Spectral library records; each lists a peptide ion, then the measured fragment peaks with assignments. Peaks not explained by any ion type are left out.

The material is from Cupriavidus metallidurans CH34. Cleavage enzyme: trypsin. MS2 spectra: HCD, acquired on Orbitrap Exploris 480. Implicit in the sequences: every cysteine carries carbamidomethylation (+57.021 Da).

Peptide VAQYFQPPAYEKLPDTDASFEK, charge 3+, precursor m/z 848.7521
[200.103:25] <int AQ>
[211.144:6] <int LP>
[258.143:8] <y2-H2O+>
[264.134:16] <int QY-CO>
[266.151:7] <int PPA>
[292.129:8] <int QY>
[299.171:39] <b3+>
[423.225:9] <y3+>
[439.195:15] <int QYF>
[510.260:12] <y4+>
[581.296:17] <y5+>
[686.349:18] <int PPAYEK>
[702.379:6] <int PAYEKL>
[797.367:11] <y7+>
[855.919:16] <y15++>
[856.424:25] <y15++ isotope>
[895.433:8] <y16-H2O++>
[904.442:100] <y16++>
[959.963:17] <y17-NH3++>
[1009.444:70] <y9+>
[1122.535:19] <y10+>
[1250.634:12] <y11+>
[1251.637:17] <y11+ isotope>
[1379.653:7] <y12+>
[1710.813:6] <y15+>
[1711.828:10] <y15+ isotope>
[1807.887:7] <y16+>
How sure: secure

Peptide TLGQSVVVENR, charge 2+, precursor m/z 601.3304
[175.119:32] <y1+>
[186.087:11] <int GQ>
[187.143:100] <a2+>
[215.139:46] <b2+>
[244.165:10] <a3+>
[254.152:8] <b3-H2O+>
[616.341:34] <y5+>
[715.410:24] <y6+>
[802.442:46] <y7+>
[987.523:63] <y9+>
How sure: secure

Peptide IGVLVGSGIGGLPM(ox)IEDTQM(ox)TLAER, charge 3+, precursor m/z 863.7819
[188.103:26] <y3++>
[228.135:34] <int GIG>
[270.180:100] <b3+>
[304.162:52] <y2+>
[358.178:29] <y3-NH3+>
[369.250:28] <int GVLV>
[375.200:62] <y3+>
[383.267:39] <b4+>
[471.261:23] <y4-NH3+>
[487.222:36] <int PM(ox)IE>
[488.286:26] <y4+>
[589.329:57] <y5+>
[602.249:25] <int PM(ox)IED>
[672.367:34] <y6-CH4SO+>
[736.360:29] <y6+>
[751.865:31] <y13-CH4SO++>
[752.364:41] <y13-CH4SO++ isotope>
[783.854:39] <y13++>
[800.425:55] <y7-CH4SO+>
[901.472:34] <y8-CH4SO+>
[965.471:41] <y8+>
[1016.503:46] <y9-CH4SO+>
[1080.504:67] <y9+>
[1145.548:72] <y10-CH4SO+>
[1209.541:61] <y10+>
[1258.623:38] <y11-CH4SO+>
[1322.621:38] <y11+>
[1502.716:34] <y13-CH4SO+>
How sure: secure

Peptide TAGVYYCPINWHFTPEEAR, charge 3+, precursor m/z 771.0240
[173.092:50] <b2+>
[175.119:42] <y1+>
[230.112:100] <b3+>
[246.155:30] <y2+>
[601.286:24] <y5+>
[702.332:21] <y6+>
[748.868:20] <y12++>
[849.398:32] <y7+>
[986.474:43] <y8+>
[1172.548:21] <y9+>
How sure: secure